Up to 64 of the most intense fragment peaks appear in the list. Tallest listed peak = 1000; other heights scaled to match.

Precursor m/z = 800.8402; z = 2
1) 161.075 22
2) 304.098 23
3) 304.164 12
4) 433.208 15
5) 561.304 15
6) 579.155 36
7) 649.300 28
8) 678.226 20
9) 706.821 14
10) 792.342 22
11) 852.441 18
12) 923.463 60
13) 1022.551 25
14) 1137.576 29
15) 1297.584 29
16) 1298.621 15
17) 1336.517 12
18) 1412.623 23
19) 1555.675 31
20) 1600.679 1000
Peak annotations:
mz,ion
304.164,y2 +ER
433.208,y3 +E
561.304,y4 +K
923.463,y7 +AQY
1297.584,y10 +C(cam)DV
649.300,y10++
1412.623,y11 +D
706.821,y11++
304.098,b2 +M(cam)D
579.155,b4 +C(cam)D
678.226,b5 +V
161.075,a1
792.342,precursor-NH3++
1600.679,precursor
First choice: M(cam)DC(cam)DVAQYKEER
Confidence: about even
Other contenders: (cam)-MDC(cam)DVAQYKEER - about even
From protein: Elongation factor 1 alpha-like protein (C1K9U9) | Position in protein: 153-164

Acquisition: This sample is of Diplonema papillatum origin. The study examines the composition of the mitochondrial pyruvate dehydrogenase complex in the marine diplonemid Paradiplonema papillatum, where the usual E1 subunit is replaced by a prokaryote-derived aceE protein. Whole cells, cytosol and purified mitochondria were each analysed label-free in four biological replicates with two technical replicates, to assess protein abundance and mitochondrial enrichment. Experimental condition: strain: ATCC 50162; material: cells; medium: ocean salt medium with 1% horse serum and 0.04% yeast extract; time: late exponential phase. Peptides were produced with trypsin as the protease. Mass spectrometer: LTQ Orbitrap Elite. Fragment m/z values are singly charged equivalents where a charge could be assigned, and as recorded otherwise.